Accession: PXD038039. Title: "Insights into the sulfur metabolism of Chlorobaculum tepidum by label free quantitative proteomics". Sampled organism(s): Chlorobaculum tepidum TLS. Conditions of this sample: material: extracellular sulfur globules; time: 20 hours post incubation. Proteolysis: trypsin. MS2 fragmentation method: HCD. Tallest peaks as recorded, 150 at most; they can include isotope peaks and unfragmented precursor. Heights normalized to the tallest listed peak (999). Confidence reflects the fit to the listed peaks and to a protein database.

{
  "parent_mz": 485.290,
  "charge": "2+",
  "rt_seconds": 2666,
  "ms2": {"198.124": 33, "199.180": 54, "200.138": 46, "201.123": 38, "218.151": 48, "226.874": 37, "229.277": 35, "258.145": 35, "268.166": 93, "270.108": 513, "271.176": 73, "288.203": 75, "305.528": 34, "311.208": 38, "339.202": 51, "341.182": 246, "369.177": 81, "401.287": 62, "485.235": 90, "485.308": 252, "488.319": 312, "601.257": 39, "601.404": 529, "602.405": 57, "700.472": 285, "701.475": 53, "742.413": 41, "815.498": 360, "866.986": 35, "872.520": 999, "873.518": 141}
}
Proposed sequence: PGDVLSILR (99%)
Calculated mass: 968.5655 Da
Backbone bonds with an ion: 7 of 8
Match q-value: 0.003
From protein: Heterodisulfide reductase, putative (CT0868, Q8KE24)
Species: Chlorobaculum tepidum
Assigned peaks: 201.123: int. LS, 270.108: b3, 271.176: y2-NH3, 288.203: y2, 341.182: a4, 369.177: b4, 401.287: y3, 488.319: y4, 601.404: y5, 602.405: y5 isotope, 700.472: y6, 701.475: y6 isotope, 815.498: y7, 872.520: y8, 873.518: y8 isotope